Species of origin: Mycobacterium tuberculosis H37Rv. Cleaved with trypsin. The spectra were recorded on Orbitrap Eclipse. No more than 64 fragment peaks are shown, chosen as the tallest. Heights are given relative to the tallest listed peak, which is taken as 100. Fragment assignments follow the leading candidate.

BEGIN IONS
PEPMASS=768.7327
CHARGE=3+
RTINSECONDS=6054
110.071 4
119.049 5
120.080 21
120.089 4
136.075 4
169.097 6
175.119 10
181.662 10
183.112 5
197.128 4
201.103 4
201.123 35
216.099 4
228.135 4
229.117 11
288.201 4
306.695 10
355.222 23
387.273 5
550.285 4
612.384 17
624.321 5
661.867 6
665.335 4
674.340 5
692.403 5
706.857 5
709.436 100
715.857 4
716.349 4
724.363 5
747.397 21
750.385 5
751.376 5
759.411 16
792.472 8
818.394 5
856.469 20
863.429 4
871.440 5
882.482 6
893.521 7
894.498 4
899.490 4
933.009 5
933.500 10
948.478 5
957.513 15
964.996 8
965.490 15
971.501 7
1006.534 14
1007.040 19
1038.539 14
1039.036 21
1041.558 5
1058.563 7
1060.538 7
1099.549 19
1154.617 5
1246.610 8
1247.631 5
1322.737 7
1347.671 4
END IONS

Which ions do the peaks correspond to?
175.119 (y1 +R), 288.201 (y2 +L), 387.273 (y3 +V), 612.384 (y5 +PQ), 306.695 (y5++), 709.436 (y6 +P), 355.222 (y6++), 957.513 (y8 +TM(+15.99)), 1058.563 (y9 +T), 964.996 (y16++), 1038.539 (y17++ +F), 229.117 (b2 +DI), 759.411 (b6), 856.469 (b7 +P), 971.501 (b8 +D), 1099.549 (b9 +Q), 550.285 (b9++), 1246.610 (b10 +F), 1347.671 (b11 +T), 674.340 (b11++), 692.403 (y6-NH3), 792.472 (y7-CH4SO), 893.521 (y8-CH4SO), 1041.558 (y9-NH3), 933.009 (y16-CH4SO++), 1006.534 (y17-CH4SO++), 665.335 (b11-H2O++), 715.857 (b12-H2O++), 716.349 (b12-NH3++), 201.123 (a2), 747.397 (parent-CH4SO+++), 228.135 (internal-NL), 120.080 (imm(F)), 965.490 (y16++ iso1), 1007.040 (y17-CH4SO++ iso1), 1039.036 (y17++ iso1)

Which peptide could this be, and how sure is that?
DIFNLRPDQFTTM(+15.99)PPQVLR
Match confidence: 0.99

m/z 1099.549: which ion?
m/z 1099.549 = b9; the first 9 residues (DIFNLRPDQ), charge 1+.

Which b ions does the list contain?
b2, b6, b7, b8, b9, b10 and b11.

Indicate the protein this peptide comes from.
Restriction endonuclease (Rv3190c, O53336), residues 107 to 125.

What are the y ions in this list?
y1, y2, y3, y5, y6, y8, y9, y16 and y17.